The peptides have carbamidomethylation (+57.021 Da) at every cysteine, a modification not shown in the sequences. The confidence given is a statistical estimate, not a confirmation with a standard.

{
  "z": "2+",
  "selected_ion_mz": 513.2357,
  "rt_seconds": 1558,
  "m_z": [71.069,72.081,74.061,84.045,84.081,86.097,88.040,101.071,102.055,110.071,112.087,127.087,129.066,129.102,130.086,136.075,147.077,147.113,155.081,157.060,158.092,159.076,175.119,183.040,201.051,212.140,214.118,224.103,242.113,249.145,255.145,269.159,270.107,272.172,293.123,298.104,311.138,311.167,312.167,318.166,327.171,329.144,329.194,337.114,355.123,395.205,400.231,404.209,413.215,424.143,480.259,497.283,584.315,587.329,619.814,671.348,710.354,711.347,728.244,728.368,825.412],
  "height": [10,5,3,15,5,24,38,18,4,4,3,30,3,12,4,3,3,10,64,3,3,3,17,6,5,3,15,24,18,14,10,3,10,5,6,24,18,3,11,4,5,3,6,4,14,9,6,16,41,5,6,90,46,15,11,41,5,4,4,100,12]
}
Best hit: [Formyl]-GDPGSSPAGPR
ID confidence: 85%
Calculated mass: 1024.4574 Da
Intensity explained: 77%
Source protein: Calcium-binding and coiled-coil domain-containing protein 1 (CALCOCO1, Q9P1Z2)
Position in protein: 558-568
Taxon: Homo sapiens
Fragment ions: 175.119: y(1) +R, 272.172: y(2) +P, 329.194: y(3) +G, 400.231: y(4) +A, 497.283: y(5) +P, 249.145: y(5)(2+), 584.315: y(6) +S, 671.348: y(7) +S, 728.368: y(8) +G, 413.215: y(9)(2+) +P, 201.051: b(2) +[Formyl]-GD, 298.104: b(3) +P, 355.123: b(4) +G, 158.092: y(1)-NH3, 255.145: y(2)-NH3, 312.167: y(3)-NH3, 480.259: y(5)-NH3, 327.171: y(7)-H2O(2+), 710.354: y(8)-H2O, 711.347: y(8)-NH3, 404.209: y(9)-H2O(2+), 183.040: b(2)-H2O, 337.114: b(4)-H2O, 424.143: b(5)-H2O, 270.107: a(3), 101.071: AG-CO internal, 127.087: PG-CO internal, 129.066: AG internal, 155.081: PG internal, 224.103: PGS-H2O internal, 242.113: PGS internal, 329.144: PGSS internal, 88.040: D immonium, 112.087: R-NH3 immonium

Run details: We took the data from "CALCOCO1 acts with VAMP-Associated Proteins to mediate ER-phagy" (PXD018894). The sample was sourced from Homo sapiens. Sample details: strain: Flp-In T-REx HEK293; material: cell lysate; genotype: stable expression of EGFP-CALCOCO1; treatment: bait: EGFP-CALCOCO1; extract: GFP immunoprecipitate. Protein cleavage by trypsin. Instrument = Q Exactive; fragmentation = HCD.